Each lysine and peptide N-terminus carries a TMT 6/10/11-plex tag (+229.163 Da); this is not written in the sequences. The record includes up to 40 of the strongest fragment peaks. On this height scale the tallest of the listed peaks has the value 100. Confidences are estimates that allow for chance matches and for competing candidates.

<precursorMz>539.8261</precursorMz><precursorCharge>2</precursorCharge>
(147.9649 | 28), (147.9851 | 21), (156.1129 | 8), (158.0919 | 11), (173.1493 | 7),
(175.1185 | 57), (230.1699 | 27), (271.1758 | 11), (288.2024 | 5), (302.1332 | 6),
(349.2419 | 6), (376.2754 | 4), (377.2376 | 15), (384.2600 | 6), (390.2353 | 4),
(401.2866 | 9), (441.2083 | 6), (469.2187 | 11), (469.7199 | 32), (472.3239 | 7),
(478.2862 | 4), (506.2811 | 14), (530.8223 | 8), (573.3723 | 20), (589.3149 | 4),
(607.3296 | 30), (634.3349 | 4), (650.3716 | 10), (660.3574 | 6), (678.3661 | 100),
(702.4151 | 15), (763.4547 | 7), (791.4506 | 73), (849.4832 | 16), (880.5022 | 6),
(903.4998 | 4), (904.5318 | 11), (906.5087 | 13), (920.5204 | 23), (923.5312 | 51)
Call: FETALLR [likely]; else FETALIR [unlikely]
Fragment matches, taking the likeliest candidate:
  175.1185 y1
  288.2024 y2
  401.2866 y3
  472.3239 y4
  573.3723 y5
  702.4151 y6
  377.2376 b1
  506.2811 b2
  607.3296 b3
  678.3661 b4
  791.4506 b5
  904.5318 b6
  158.0919 y1-NH3
  271.1758 y2-NH3
  384.2600 y3-NH3
  589.3149 b3-H2O
  660.3574 b4-H2O
  349.2419 a1
  478.2862 a2
  650.3716 a4
  763.4547 a5
  530.8223 precursor-H2O++
  302.1332 int(ETA)
  230.1699 cleaved tag

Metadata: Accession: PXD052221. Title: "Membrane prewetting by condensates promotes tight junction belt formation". Organism: Canis lupus familiaris. Conditions of this sample: strain: MDCK-II. Digest: trypsin. The experiment used Orbitrap Fusion Lumos as its mass spectrometer.